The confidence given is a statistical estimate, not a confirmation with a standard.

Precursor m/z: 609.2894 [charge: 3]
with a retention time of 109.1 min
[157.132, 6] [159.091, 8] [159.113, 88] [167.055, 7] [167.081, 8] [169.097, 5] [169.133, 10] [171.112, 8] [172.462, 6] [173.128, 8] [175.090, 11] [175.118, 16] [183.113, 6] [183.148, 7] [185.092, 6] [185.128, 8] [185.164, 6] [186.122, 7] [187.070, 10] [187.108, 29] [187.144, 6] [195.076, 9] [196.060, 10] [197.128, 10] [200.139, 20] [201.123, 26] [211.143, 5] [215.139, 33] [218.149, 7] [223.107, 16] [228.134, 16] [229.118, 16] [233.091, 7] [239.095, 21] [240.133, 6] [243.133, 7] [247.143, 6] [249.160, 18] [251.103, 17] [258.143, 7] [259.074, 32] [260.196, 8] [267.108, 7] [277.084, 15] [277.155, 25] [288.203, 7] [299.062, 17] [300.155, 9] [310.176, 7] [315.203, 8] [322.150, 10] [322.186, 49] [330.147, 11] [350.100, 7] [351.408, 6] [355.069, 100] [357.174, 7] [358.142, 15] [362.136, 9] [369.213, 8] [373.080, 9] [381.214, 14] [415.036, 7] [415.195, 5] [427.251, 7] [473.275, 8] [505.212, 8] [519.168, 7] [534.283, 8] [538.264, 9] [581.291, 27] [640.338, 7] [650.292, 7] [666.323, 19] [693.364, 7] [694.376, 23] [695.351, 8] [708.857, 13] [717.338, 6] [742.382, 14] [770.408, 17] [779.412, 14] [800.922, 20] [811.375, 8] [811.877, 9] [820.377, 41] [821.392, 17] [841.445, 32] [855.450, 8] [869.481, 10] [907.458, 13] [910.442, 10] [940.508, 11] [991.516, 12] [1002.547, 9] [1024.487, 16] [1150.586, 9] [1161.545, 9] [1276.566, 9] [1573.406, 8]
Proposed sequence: SVSYIDHNMLQTDFR (0.99)
Modifications: none
Molecular formula: C79H120N22O26S
Explained intensity: 24%
From protein: Aconitate hydratase A (aco, O67656)
Location: 60-74
Measured neutral mass: 1824.846 Da
Ion assignments: {"159.113": "a2", "169.097": "b2-H2O", "175.118": "y1", "187.108": "b2", "322.186": "y2", "538.264": "y4", "666.323": "y5", "779.412": "y6", "811.375": "y13-H2O++", "811.877": "y13-H2O++ isotope", "820.377": "y13++", "910.442": "y7", "1024.487": "y8", "1161.545": "y9", "1276.566": "y10"}

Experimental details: Species sampled: Aquifex aeolicus. Sample conditions: strain: VF5; material: cells; medium: SME mineral medium with thiosulfate under H2/CO2; time: late exponential phase; extract: total protein extract (5% SDS), S-Trap digestion. Digestion enzyme: trypsin. Fragmentation by HCD; spectra measured on Q Exactive.